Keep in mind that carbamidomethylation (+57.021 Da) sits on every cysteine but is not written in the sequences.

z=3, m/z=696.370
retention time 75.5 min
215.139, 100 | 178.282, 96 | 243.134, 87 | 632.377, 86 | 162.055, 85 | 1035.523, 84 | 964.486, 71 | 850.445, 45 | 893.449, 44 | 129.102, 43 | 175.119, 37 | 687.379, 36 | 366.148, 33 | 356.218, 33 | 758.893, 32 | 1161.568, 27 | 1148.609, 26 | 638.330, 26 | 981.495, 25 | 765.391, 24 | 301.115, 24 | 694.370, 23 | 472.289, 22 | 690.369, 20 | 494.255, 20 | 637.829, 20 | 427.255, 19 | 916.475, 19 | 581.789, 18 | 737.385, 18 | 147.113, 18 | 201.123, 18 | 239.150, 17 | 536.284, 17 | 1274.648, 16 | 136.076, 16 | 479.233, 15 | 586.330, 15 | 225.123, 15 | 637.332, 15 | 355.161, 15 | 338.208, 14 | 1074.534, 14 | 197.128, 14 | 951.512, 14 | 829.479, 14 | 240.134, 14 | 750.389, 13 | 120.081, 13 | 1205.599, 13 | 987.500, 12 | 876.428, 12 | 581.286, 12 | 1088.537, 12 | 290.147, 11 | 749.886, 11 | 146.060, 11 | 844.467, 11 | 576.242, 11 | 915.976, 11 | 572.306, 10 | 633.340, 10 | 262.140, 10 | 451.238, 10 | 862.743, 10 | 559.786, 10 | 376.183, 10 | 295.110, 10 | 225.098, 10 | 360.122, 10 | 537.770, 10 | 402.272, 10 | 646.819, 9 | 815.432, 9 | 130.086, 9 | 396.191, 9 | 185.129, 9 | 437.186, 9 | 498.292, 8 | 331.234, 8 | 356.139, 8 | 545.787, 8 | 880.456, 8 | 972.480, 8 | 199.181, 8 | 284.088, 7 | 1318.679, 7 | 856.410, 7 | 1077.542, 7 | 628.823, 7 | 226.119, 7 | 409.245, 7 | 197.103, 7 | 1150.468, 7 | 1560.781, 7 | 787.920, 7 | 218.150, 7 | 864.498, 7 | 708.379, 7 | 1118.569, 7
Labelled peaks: 147.113 y1+ +K; 262.140 y2+ +D; 376.183 y3+ +N; 737.385 y6+ +TFL; 1118.569 y9+ +HMI; 559.786 y9++; 1205.599 y10+ +S; 1318.679 y11+ +L; 880.456 y15++; 915.976 y16++ +A; 129.102 y1-H2O+; 130.086 y1-NH3+; 964.486 y8-NH3+; 239.150 b2-H2O+; 240.134 b2-NH3+; 120.081 b2-H2O++; 638.330 b6-H2O+; 864.498 b8-H2O+; 690.369 parent-H2O+++; 916.475 y16++ isotope
Matches:
- QKANDVLLSHMITFLNDK (secure)
Modified residues: none | Elemental formula: C92H151N25O28S | Theoretical neutral mass: 2086.0881 Da | Intensity explained: 18% | Cleavages seen: 9 of 17 | From protein: Phosphoinositide 3-kinase regulatory subunit 4 (PIK3R4, Q99570) | Residues: 571-588 | Taxon: Homo sapiens | Measured neutral mass: 2086.088 Da | Order not shown by the fragments: Q1-K2, N4-L7, H10-I12, T13-L15

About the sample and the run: Species sampled: Homo sapiens. Sample details: material: SDS-PAGE gel band of crosslinked product (~126 kDa); treatment: crosslinking with Rab5a(Q79L)-GTP carrying BrCO6K at position 84; crosslinking partner: VPS34 complex II. Protease used: trypsin. Note that the instrument was Orbitrap Fusion Lumos.